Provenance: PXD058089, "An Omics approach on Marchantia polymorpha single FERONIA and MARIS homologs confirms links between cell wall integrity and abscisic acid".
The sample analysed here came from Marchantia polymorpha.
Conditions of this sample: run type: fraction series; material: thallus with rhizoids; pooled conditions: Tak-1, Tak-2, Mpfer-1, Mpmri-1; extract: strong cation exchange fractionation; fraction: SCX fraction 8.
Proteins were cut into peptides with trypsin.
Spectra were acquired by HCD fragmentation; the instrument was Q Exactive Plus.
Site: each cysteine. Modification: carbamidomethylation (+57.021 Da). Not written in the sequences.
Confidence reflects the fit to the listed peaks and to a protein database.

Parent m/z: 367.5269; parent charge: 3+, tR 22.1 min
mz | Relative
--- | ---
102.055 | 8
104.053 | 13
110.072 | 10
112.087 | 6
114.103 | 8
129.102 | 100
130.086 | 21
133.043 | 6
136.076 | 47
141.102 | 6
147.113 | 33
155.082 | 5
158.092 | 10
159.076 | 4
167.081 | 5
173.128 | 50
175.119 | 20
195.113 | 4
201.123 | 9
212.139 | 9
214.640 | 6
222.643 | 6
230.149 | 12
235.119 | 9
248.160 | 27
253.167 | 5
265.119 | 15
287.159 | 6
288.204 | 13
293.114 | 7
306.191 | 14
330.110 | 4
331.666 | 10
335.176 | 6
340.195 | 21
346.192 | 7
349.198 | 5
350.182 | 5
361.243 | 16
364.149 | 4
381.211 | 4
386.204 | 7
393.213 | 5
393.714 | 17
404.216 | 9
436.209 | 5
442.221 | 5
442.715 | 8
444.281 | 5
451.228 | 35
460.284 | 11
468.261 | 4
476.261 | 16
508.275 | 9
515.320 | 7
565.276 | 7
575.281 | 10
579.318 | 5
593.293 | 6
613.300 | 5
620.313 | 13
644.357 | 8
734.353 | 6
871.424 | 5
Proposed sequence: TKYEAM(ox)LTK (prob. 0.99)
Elemental formula: C48H81N11O16S; Calculated monoisotopic mass: 1099.5583 Da; Error: +0.5 ppm; Explained intensity: 47%; Cleavages seen: 7 of 8; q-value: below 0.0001; Precursor neutral mass: 1099.559 Da
Matched peaks:
mz,ion
102.055,immonium E
104.053,immonium M
129.102,y1-H2O
130.086,y1-NH3
136.076,immonium Y
147.113,y1
212.139,b2-H2O
230.149,b2
248.160,y2
346.192,prec-CH4SO^3
361.243,y3
364.149,internal YEA
393.213,b3
404.216,y7-CH4SO^2
436.209,y7^2
444.281,y4-CH4SO
508.275,y4
515.320,y5-CH4SO
575.281,b5-H2O
579.318,y5
593.293,b5
644.357,y6-CH4SO
871.424,y7